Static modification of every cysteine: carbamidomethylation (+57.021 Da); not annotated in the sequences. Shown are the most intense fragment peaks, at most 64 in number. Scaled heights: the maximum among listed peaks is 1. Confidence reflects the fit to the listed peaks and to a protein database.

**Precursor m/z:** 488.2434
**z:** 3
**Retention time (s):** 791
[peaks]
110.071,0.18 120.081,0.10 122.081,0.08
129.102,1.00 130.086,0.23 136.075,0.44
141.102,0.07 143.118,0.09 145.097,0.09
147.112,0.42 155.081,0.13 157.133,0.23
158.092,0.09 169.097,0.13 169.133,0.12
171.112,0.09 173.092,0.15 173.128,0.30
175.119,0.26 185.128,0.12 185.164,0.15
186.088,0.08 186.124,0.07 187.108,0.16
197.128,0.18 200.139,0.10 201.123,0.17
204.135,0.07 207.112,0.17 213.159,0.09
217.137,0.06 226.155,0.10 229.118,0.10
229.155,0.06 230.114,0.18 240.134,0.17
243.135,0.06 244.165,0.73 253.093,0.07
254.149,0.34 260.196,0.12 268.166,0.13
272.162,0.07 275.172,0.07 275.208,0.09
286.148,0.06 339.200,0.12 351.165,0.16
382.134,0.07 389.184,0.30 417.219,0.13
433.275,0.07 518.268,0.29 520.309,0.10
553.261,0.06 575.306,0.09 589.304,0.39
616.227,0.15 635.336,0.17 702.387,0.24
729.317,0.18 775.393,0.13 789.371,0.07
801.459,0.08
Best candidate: AYDHELVDSSAKK
Probability: 99%
Modifications: none
Formula: C63H99N17O23
Theoretical neutral mass: 1461.7100 Da
Error: -1.1 ppm
Measured neutral mass: 1461.708 Da
Explained peaks: 147.112 y1, 275.208 y2, 433.275 y4, 520.309 y5, 635.336 y6, 616.227 b5, 729.317 b6, 129.102 y1-H2O, 130.086 y1-NH3, 207.112 a2, 382.134 int(DHE), 110.071 imm. H, 136.075 imm. Y

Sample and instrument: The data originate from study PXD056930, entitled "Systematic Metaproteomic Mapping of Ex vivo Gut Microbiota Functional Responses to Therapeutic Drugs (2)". The sample: organism: human gut metagenome; material: feces (ex vivo cultured gut microbiota). The protease used was trypsin. Fragmentation by HCD; spectra measured on Orbitrap Exploris 480.